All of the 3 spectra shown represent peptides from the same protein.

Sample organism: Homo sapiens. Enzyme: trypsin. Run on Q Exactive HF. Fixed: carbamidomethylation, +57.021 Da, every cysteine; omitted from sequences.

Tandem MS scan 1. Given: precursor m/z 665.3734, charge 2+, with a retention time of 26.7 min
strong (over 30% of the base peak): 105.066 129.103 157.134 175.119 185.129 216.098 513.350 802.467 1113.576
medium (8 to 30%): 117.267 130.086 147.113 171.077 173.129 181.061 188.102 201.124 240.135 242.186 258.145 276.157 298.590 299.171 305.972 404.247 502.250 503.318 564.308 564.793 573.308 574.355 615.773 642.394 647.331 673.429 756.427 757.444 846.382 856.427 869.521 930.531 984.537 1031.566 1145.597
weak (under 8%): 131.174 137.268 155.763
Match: AINTQEVAVKEK [99%]
Identified fragments: y1-H2O (129.103), a2 (157.134), b2 (185.129), y7 (802.467), y2-H2O (258.145), y5 (574.355), y9 (1031.566), y3 (404.247), y10 (1145.597), y6 (673.429), y8 (930.531), y4 (503.318), y10-H2O 2+ (564.308), y10 2+ (573.308), y10-NH3 2+ (564.793), y1 (147.113), b3 (299.171), y1-NH3 (130.086), y2 (276.157)

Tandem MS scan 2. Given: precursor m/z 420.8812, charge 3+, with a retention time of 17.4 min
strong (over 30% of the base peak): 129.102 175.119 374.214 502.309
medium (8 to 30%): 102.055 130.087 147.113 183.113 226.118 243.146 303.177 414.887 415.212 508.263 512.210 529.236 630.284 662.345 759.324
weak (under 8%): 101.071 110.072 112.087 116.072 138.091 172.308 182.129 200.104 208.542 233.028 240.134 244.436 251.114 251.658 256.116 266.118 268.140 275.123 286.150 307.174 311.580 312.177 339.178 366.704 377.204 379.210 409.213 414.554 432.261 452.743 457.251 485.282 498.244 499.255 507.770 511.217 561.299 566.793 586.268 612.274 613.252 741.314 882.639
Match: QREDTEKAQR [99%]
Identified fragments: y3 (374.214), y1 (175.119), y4 (502.309), b4 (529.236), imm. E (102.055), y2 (303.177), b5 (630.284), y4-NH3 2+ (243.146), b6 (759.324), b4-NH3 (512.210), y9 2+ (566.793), y6 2+ (366.704), a1 (101.071), y4 2+ (251.658), b2-NH3 (268.140), internal-AQ (200.104), y5-H2O 2+ (307.174), b5-H2O (612.274), y2-NH3 (286.150), imm. R-NH3 (112.087), b5-NH3 (613.252), b6-H2O (741.314), b4-H2O 2+ (256.116), y4-NH3 (485.282)

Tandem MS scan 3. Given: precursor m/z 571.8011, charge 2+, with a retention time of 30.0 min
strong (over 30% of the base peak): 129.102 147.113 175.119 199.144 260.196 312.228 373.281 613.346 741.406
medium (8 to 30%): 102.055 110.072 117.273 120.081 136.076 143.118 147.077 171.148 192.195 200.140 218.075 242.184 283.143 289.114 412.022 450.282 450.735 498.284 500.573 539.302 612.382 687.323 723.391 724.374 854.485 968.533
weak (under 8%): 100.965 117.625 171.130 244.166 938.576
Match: SSNLQYFKR [99%]
Identified fragments: y1 (175.119), y5 (741.406), y4 (613.346), b3 (289.114), imm. Y (136.076), y7 (968.533), a2 (147.077), y5-NH3 (724.374), y6 (854.485), imm. F (120.081), y3 (450.282)

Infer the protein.
Huntingtin-interacting protein 1 (HIP1, O00291).

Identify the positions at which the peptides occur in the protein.
AINTQEVAVKEK (47-58), SSNLQYFKR (276-284), QREDTEKAQR (443-452).

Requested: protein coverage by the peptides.
31 of 1037 amino acid residues (3%).